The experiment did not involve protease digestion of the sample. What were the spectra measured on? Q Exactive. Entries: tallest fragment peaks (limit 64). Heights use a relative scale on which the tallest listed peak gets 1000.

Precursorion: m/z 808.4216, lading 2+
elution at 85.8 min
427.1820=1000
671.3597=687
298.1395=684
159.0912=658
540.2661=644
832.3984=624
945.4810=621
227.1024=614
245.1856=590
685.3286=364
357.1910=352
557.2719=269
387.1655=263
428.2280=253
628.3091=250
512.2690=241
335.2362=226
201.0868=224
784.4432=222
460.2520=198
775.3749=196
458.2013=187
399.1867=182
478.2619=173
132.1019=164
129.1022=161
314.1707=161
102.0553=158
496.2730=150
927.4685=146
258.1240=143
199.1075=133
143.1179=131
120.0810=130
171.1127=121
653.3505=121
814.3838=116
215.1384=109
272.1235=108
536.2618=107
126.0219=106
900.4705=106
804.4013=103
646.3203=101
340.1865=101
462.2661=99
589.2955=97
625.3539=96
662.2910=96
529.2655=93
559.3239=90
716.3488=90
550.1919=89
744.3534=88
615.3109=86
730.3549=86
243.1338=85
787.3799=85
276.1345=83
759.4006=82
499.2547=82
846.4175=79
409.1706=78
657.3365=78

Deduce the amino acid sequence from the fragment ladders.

The precursor at m/z 808.4216 with charge 2+ has a neutral mass of 1614.829 Da.

y series, C-terminal residue first, counted from water plus a proton (19.018):
y1 132.1019: +113.0841 = L/I
y2 245.1856: +113.0837 = L/I
y(n) 671.3597: +426.1741 = a gap that this step does not resolve
y(n) 784.4432: +113.0835 = L/I
Remaining mass between the last y ion and MH+: 831.39 = a gap that this step does not resolve

The b ladder begins at 1.007 (a proton) and is read from the N-terminus:
b2 171.1127: +170.1054 = perhaps A + V, or G + L/I (order unknown)
b3 357.1910: +186.0783 = W
b4 428.2280: +71.0370 = A
b5 557.2719: +129.0439 = E
b6 628.3091: +71.0372 = A
b7 685.3286: +57.0195 = G
b8 832.3984: +147.0698 = F
b9 945.4810: +113.0826 = L/I

Partial sequence: <gap 170.1054>WAEAGFL<gap 426.1741>LL. L = Leu or Ile.

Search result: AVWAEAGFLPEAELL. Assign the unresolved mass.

Gap 170.1054 -> AV (170.106)
Gap 426.1741 -> PEAE (426.175)
Peptide mass: 1614.829 Da (calculated).

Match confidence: near certain, 99%
Ions assigned:
- internal-PEAE, 427.1820
- y6, 671.3597
- internal-PEA, 298.1395
- imm(W), 159.0912
- internal-PEAEL, 540.2661
- b8, 832.3984
- b9, 945.4810
- internal-PE, 227.1024
- y2, 245.1856
- b7, 685.3286
- b3, 357.1910
- b5, 557.2719
- internal-WAE, 387.1655
- b4, 428.2280
- b6, 628.3091
- internal-AE, 201.0868
- y7, 784.4432
- internal-WAEA, 458.2013
- y1, 132.1019
- internal-AEL, 314.1707
- imm(E), 102.0553
- b9-H2O, 927.4685
- internal-WA, 258.1240
- internal-PE-CO, 199.1075
- a2, 143.1179
- imm(F), 120.0810
- b2, 171.1127
- y6-H2O, 653.3505
- b8-H2O, 814.3838
- internal-EL-CO, 215.1384
- internal-AEA, 272.1235
- a8, 804.4013
- internal-LPE, 340.1865
- internal-EL, 243.1338
- internal-AGF, 276.1345
- a7, 657.3365